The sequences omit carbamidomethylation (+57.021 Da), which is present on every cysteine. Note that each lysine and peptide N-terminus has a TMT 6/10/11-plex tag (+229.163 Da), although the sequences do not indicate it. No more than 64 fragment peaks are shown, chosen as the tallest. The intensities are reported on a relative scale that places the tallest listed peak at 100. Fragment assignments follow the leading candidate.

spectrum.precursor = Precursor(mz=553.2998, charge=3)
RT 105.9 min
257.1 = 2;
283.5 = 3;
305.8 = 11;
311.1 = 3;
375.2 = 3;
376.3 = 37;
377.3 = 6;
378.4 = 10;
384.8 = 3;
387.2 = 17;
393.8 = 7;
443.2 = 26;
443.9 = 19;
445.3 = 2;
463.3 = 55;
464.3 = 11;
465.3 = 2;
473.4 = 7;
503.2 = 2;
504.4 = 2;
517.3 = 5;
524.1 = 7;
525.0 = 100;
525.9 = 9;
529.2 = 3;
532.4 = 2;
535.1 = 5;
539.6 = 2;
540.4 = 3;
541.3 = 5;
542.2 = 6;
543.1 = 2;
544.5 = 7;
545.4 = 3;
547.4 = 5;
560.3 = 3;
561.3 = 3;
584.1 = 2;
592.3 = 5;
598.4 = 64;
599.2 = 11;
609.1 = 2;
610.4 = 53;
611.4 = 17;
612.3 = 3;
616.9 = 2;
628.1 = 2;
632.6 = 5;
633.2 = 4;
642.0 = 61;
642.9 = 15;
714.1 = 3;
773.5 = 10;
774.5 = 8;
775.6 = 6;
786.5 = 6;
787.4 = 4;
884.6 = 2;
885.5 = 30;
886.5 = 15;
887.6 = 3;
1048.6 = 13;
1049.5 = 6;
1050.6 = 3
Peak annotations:
- 305.8: y3++
- 376.3: y1
- 377.3: y1 isotope
- 387.2: y4++
- 393.8: b5++
- 443.2: b6++
- 445.3: b2
- 463.3: y2
- 464.3: y2 isotope
- 525.0: b7++
- 598.4: b8++
- 610.4: y3
- 611.4: y3 isotope
- 642.0: b9++
- 773.5: y4
- 786.5: b5
- 787.4: b5 isotope
- 885.5: b6
- 886.5: b6 isotope
- 1048.6: b7
- 1049.5: b7 isotope
Best candidate: QSPEDVYFSK, 0.99
Molecular formula: C70[13C]8H118N14[15N]2O23; Mass error: +0.7 ppm; Bonds covered: 6 of 9; Organism: Homo sapiens; Precursor neutral mass: 1656.878 Da; Stretches of unproven order: Q1-S2, P3-D5

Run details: Species of origin: Homo sapiens. The protein sample was treated with trypsin for digestion. MS2 spectra: CID, acquired on Orbitrap Fusion. Fragment tolerance: 0.5 m/z.